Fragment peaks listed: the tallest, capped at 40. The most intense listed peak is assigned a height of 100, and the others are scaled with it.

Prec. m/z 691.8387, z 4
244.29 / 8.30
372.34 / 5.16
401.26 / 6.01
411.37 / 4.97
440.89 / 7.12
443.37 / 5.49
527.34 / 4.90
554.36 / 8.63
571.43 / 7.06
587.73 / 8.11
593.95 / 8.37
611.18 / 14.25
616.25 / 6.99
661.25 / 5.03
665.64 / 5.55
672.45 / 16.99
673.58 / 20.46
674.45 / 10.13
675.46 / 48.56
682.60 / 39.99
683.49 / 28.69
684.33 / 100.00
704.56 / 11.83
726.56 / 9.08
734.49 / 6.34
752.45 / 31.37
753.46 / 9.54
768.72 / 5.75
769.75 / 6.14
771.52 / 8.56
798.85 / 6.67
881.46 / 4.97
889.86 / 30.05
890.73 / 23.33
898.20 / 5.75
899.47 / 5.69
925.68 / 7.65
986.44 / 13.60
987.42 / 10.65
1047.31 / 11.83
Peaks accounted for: 244.29 y(2), 372.34 y(3), 401.26 b(5), 443.37 y(4), 554.36 y(5)-NH3, 571.43 y(5), 616.25 b(7), 672.45 y(6), 704.56 y(13)-H2O++, 734.49 b(15)++, 771.52 y(7), 889.86 y(16)++, 898.20 b(18)++, 899.47 y(8), 986.44 b(11), 987.42 b(11) M+1, 1047.31 b(21)++
Proposed peptides:
1. SQGGASQQGGQPQQQAQQAQVTQAQPK (0.90)
Mods: none | Theoretical neutral mass: 2763.3284 Da | Error: -1.0 ppm | Intensity explained: 29% | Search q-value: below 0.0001

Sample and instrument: The study's record names Bathymodiolus thermophilus and Bathymodiolus azoricus. Protease for the digest: trypsin. Fragments were measured at unit resolution, so match them within 0.5 m/z.